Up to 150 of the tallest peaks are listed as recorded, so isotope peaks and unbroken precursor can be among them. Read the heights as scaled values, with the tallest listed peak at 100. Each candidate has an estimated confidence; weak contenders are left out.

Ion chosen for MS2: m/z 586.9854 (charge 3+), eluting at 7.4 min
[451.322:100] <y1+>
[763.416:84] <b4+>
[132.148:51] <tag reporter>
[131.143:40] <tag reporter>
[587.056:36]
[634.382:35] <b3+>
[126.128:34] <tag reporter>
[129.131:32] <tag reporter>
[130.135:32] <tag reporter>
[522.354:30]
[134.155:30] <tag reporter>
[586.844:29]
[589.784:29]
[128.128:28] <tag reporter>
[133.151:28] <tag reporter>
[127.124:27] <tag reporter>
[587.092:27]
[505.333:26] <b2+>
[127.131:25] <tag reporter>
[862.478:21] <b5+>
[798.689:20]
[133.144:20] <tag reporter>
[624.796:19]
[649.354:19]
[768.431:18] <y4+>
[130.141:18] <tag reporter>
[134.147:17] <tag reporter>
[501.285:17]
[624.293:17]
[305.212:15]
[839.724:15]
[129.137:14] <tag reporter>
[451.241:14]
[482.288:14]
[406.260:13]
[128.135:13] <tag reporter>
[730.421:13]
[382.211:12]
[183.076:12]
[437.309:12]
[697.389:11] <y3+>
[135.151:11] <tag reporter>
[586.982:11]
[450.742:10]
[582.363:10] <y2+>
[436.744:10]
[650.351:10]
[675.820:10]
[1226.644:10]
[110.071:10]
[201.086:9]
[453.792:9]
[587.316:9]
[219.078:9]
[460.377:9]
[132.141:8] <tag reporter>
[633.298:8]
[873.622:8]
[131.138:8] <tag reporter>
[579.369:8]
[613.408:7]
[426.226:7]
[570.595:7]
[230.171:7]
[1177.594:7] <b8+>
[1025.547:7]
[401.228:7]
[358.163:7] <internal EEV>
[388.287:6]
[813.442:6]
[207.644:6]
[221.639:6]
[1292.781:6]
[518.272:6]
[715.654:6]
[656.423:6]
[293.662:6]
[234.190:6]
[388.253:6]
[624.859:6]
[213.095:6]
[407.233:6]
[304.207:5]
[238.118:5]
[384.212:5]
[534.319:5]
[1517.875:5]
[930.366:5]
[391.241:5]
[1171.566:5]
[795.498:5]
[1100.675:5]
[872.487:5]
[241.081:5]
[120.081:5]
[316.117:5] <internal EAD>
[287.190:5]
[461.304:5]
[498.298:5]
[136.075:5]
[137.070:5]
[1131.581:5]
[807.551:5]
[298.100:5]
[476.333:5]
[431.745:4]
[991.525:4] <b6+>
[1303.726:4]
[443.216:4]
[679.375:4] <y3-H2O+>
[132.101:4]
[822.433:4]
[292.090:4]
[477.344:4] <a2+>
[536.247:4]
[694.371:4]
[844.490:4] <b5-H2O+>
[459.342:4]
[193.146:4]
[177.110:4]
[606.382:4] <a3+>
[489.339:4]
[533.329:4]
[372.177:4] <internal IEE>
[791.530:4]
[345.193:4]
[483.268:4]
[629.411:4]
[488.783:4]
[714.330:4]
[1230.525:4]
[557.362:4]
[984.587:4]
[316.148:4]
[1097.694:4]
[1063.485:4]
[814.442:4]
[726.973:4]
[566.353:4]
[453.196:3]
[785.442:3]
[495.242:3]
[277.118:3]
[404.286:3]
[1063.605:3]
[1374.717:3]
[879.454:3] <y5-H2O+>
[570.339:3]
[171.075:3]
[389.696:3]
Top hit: [TMTpro]-SIEEVEADMK[TMTpro]
Confidence in the match: 0.99
Other contenders: none
Elemental formula: C63[13C]14H129N13[15N]4O26S | Calculated mass: 1757.9366 Da | Error: -1.3 ppm | Protein: Coiled-coil domain-containing protein 22 (CCDC22, O60826) | Taxon: Homo sapiens | Observed mass: 1757.934 Da | Residues whose order the peaks leave open: S1-I2

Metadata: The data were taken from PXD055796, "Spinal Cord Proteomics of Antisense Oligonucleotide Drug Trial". The sample was sourced from Homo sapiens. Sample details: run type: fraction series; material: spinal cord tissue; extract: high-pH reversed-phase peptide fraction; fraction: 49. Protein digestion was performed with trypsin. Peptides were fragmented with HCD and the spectra were recorded on Orbitrap Astral.